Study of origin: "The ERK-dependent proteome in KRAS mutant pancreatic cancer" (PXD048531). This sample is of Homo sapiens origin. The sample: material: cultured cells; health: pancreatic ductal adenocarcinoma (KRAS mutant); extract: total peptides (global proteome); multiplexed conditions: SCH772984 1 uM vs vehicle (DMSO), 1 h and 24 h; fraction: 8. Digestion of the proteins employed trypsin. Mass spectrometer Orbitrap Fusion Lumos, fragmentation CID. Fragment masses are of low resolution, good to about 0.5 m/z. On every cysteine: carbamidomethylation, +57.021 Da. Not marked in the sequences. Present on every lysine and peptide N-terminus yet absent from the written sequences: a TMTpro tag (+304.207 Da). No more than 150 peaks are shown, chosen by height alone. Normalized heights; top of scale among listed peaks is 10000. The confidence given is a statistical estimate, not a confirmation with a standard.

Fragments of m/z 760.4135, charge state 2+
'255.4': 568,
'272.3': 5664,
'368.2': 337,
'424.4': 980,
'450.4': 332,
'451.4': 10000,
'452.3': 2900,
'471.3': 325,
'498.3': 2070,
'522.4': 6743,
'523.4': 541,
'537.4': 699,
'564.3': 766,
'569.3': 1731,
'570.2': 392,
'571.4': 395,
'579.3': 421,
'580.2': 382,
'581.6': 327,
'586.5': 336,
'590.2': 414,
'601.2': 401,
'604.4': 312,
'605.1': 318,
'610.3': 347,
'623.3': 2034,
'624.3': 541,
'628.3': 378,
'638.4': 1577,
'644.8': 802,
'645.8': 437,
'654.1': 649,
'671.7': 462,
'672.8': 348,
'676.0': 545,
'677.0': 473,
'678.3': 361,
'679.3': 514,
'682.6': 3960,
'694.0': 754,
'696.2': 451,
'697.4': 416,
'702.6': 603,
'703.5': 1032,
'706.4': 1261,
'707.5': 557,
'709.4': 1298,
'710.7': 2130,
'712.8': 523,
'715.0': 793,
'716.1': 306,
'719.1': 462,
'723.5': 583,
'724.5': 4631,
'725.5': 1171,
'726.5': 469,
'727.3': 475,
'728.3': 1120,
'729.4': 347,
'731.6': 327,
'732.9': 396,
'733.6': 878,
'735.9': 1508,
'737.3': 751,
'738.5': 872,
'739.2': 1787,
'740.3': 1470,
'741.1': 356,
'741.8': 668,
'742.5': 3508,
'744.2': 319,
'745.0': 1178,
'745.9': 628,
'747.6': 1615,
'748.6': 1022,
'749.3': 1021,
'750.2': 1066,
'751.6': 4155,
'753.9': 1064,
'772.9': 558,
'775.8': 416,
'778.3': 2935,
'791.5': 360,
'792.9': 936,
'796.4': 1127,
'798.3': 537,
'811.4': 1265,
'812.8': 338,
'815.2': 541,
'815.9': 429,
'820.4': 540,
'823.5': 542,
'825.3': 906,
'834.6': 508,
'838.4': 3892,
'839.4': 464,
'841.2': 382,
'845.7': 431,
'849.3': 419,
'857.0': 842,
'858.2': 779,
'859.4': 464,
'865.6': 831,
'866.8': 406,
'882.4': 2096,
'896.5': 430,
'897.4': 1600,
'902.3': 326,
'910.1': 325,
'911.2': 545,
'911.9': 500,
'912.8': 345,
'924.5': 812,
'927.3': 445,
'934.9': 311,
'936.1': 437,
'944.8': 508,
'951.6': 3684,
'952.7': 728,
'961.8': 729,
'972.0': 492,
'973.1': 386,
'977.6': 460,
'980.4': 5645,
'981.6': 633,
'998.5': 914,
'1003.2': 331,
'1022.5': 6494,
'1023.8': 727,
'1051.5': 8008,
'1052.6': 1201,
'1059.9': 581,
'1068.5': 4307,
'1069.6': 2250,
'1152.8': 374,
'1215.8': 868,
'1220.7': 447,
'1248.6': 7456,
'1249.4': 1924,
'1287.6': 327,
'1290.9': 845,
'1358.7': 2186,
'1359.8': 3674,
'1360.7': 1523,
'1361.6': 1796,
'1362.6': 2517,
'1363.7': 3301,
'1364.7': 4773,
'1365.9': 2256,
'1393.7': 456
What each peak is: y2 at 272.3 | y4 at 498.3 | y5 at 569.3 | y7 at 811.4 | y8 at 882.4 | y9 at 1068.5 | b1 at 452.3 | b2 at 638.4 | b3 at 709.4 | b4 at 838.4 | b5 at 951.6 | b6 at 1022.5 | b8 at 1248.6 | y9-NH3 at 1051.5 | b4-H2O at 820.4 | a1 at 424.4 | a2 at 610.3 | a8 at 1220.7 | precursor-H2O²⁺ at 751.6 | y5+i at 570.2 | b4+i at 839.4 | b5+i at 952.7 | y9-NH3+i at 1052.6 | y9+i at 1069.6
Proposed sequence: FWAELAPEPR - very high, 99%
PTMs: only the fixed ones
Chemical formula: C66[13C]7H107N15[15N]2O18
Intensity explained: 33%
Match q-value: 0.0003
Species: Homo sapiens
Stretches of unproven order: P7-E8, P9-R10